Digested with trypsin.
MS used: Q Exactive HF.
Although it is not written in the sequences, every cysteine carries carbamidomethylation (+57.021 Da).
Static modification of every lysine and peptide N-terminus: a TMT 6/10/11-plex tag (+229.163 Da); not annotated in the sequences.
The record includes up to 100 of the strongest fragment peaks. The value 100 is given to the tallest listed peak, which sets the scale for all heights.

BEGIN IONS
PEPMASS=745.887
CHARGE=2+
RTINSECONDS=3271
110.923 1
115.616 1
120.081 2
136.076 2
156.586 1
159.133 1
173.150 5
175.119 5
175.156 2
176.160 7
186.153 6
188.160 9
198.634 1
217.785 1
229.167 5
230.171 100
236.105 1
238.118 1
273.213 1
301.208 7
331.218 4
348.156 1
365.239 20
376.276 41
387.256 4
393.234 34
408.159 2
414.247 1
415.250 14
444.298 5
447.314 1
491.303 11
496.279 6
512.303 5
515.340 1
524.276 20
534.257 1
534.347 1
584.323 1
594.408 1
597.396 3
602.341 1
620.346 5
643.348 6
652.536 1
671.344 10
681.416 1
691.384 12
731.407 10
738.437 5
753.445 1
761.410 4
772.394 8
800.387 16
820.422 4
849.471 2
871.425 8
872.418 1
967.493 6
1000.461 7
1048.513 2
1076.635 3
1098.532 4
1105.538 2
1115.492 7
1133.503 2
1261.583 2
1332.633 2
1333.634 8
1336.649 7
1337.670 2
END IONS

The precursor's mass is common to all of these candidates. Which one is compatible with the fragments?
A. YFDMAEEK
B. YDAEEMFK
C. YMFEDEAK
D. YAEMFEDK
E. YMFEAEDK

YMFEAEDK, labeled E.

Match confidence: 0.99
Assignments: [(120.08, "Imm-F"), (136.08, "Imm-Y"), (230.17, "tag ion"), (348.16, "FEA internal"), (365.24, "a1"), (376.28, "y1"), (393.23, "b1"), (408.16, "MFE internal"), (491.30, "y2"), (496.28, "a2"), (524.28, "b2"), (602.34, "y3-H2O"), (620.35, "y3"), (643.35, "a3"), (671.34, "b3"), (691.38, "y4"), (772.39, "a4"), (800.39, "b4"), (820.42, "y5"), (871.43, "b5"), (967.49, "y6"), (1000.46, "b6"), (1098.53, "y7"), (1115.49, "b7")]
Likely co-fragmented peptide: ANPIQGFSAK (2+, m/z 745.94): b2 415.25, y2 447.31, b3 512.30, y3 534.35, y4 681.42, y5 738.44, b5 753.45, y8 1076.64